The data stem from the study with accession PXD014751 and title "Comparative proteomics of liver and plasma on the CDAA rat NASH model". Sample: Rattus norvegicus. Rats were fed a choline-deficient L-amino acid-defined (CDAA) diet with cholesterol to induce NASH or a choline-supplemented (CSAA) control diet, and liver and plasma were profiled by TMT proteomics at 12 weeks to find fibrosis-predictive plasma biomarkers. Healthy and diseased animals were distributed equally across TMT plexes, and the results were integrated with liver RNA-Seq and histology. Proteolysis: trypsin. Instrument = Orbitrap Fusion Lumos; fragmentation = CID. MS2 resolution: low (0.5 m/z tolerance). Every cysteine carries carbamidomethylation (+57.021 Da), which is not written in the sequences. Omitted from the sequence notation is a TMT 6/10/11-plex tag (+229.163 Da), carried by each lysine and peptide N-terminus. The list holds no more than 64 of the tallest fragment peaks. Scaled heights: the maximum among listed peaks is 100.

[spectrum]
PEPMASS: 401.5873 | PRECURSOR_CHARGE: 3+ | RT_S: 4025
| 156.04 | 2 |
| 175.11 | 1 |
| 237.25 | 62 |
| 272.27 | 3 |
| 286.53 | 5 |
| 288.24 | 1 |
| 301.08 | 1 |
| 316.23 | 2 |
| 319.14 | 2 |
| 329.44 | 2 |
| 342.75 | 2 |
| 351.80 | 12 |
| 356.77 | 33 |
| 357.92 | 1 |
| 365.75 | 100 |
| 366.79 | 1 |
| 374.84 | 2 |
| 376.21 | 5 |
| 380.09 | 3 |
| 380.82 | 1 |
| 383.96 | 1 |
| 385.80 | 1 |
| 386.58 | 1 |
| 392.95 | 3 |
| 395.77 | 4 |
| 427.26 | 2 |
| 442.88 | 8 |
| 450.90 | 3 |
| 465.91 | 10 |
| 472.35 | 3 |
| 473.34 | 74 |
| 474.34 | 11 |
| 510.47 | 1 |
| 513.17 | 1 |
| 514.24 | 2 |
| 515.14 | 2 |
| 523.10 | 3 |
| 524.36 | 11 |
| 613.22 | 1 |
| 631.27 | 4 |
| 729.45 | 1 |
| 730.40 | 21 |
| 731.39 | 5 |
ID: DQVAAIK
Assignment confidence: 65%
Precursor neutral mass: 1201.740 Da
Assignments:
* 365.75 = y5^2
* 473.34 = b2
* 237.25 = b2^2
* 730.40 = y5
* 474.34 = b2 13C
* 731.39 = y5 13C
* 376.21 = y1
* 631.27 = y4
* 395.77 = precursor-18^3
* 472.35 = y2-17
* 316.23 = y4^2